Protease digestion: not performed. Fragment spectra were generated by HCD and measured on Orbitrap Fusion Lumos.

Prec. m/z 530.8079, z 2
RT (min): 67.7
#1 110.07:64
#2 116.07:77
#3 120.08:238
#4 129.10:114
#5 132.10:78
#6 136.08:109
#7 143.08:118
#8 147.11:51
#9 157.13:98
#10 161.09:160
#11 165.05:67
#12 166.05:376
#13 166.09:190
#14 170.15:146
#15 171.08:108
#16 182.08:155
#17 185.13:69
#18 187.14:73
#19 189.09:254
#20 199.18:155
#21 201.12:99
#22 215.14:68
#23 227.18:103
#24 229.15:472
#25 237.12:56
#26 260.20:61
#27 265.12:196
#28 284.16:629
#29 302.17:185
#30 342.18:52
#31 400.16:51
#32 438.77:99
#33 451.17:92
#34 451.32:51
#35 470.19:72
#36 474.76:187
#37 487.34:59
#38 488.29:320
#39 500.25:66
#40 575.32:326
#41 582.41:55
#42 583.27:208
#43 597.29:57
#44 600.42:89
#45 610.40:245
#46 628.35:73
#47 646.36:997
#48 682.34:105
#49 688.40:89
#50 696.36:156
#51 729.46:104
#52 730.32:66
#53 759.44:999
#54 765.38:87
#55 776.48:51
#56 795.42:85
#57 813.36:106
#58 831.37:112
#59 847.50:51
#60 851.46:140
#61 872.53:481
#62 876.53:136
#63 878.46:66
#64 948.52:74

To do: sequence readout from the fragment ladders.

Precursor m/z 530.8079, charge 2+, neutral mass 1059.601 Da.

y series, read from the C-terminus, starting from water plus a proton (19.018):
y1 147.11: +128.09 = K
y2 260.20: +113.09 = L/I
y4 488.29: +228.09 = a gap that may be M + P, or N + N (this step gives no order)
y5 575.32: +87.03 = S
y6 646.36: +71.04 = A
y7 759.44: +113.08 = L/I
y8 872.53: +113.09 = L/I
From the last y ion to the whole peptide (MH+): 188.08 = a gap that may be G + M, or S + T (this step gives no order)

b-ion series, N-terminus onward, starting at 1.007 (a proton):
b2 189.09: +188.08 = a gap that may be S + T (this step gives no order)
b3 302.17: +113.08 = L/I

Putting the steps together: [188.08]LLAS[228.09]LK. This is not a full sequence. L is written for L/I.

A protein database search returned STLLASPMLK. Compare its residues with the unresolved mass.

- ST: calculated 188.080, observed 188.08
- PM: calculated 228.093, observed 228.09
Whole peptide: calculated 1059.600 Da, measured 1059.601.

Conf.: 99%
Peak identities:
759.44 y7+
646.36 y6+
284.16 b3-H2O+
872.53 y8+
575.32 y5+
488.29 y4+
189.09 b2+
302.17 b3+
161.09 a2+
199.18 internal LL-CO
129.10 y1-H2O+
171.08 b2-H2O+
227.18 internal LL
157.13 internal LA-CO
187.14 internal TL-CO
628.35 y6-H2O+
185.13 internal LA
215.14 internal TL
260.20 y2+
342.18 internal PML
147.11 y1+